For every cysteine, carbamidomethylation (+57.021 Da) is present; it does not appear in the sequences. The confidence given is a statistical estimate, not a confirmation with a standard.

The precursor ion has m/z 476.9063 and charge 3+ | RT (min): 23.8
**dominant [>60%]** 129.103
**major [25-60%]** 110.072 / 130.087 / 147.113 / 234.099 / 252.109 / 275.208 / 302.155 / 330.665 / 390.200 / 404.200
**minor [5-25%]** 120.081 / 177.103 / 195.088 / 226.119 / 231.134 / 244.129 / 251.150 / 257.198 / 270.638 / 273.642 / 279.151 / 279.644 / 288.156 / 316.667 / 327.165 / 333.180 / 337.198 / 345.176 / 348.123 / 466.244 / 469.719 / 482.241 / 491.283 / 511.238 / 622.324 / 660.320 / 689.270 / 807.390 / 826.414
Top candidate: GGHLTHGFMTDKK
How sure: 99%
Matched intensity: 80%
Source protein: Serine hydroxymethyltransferase, cytosolic (SHMT1, P34896)
Position in protein: 146-158
Neutral mass: 1427.697 Da
Identified fragments:
110.072	Imm-H
120.081	Imm-F
129.103	y1-H2O+
130.087	y1-NH3+
147.113	y1+
195.088	int GH
234.099	b3-H2O+
244.129	int DK
251.150	int HL
252.109	b3+
257.198	y2-H2O+
275.208	y2+
302.155	b6++
327.165	int TDK-H2O
330.665	b7++
345.176	int TDK
348.123	int MTD
404.200	b8++
466.244	b5+
469.719	b9++
482.241	y8++
491.283	y4+
511.238	b10-H2O++
622.324	y5+
660.320	b7+
807.390	b8+
826.414	y7+

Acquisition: Species: Homo sapiens. The fragmentation method was HCD.